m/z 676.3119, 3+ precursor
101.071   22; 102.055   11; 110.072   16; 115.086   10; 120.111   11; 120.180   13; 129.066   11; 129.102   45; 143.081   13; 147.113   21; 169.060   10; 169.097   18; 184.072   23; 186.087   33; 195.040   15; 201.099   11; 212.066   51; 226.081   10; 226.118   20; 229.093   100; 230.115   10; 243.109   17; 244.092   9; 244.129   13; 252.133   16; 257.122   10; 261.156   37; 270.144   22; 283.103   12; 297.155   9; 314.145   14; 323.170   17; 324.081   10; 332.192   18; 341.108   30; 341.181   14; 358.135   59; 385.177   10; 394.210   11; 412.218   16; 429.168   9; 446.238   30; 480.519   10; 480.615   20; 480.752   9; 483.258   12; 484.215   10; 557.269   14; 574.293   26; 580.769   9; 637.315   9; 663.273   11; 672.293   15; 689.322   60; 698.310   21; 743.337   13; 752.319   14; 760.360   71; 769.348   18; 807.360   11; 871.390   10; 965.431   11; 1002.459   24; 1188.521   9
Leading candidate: NNEPATAAAGQNQAN(deam)QNANK (98%)
Formula: C79H127N29O34
Calculated mass: 2025.9100 Da
Error: +1.9 ppm
Bond coverage: 12 of 19
Neutral mass: 2025.914 Da
Order not shown by the fragments: P4-A7, A9-Q11, N12-Q13
Explained peaks: 229.093 -> b2; 760.360 -> y7; 689.322 -> y6; 358.135 -> b3; 212.066 -> b2-NH3; 129.102 -> y1-H2O; 261.156 -> y2; 186.087 -> GQ internal; 341.108 -> b3-NH3; 446.238 -> y4; 574.293 -> y5; 1002.459 -> y9; 270.144 -> PAT internal; 101.071 -> imm(Q); 147.113 -> y1; 698.310 -> b7; 169.097 -> PA internal; 332.192 -> y3; 769.348 -> b8; 243.109 -> QN internal; 412.218 -> PATAA internal; 252.133 -> PAT-H2O internal; 672.293 -> y6-NH3; 341.181 -> PATA internal; 752.319 -> b8-NH3; 557.269 -> y5-NH3; 314.145 -> NQA internal; 143.081 -> AA internal; 244.129 -> y2-NH3; 743.337 -> y7-NH3; 483.258 -> PATAAA internal; 201.099 -> a2; 102.055 -> imm(E); 129.066 -> AG internal; 115.086 -> AA-CO internal; 871.390 -> y8-NH3; 226.081 -> NE-H2O internal; 257.122 -> AGQ internal; 244.092 -> NE internal

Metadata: The sample was sourced from Drosophila melanogaster. The enzyme used for digestion was trypsin. Instrument = Q Exactive; fragmentation = HCD.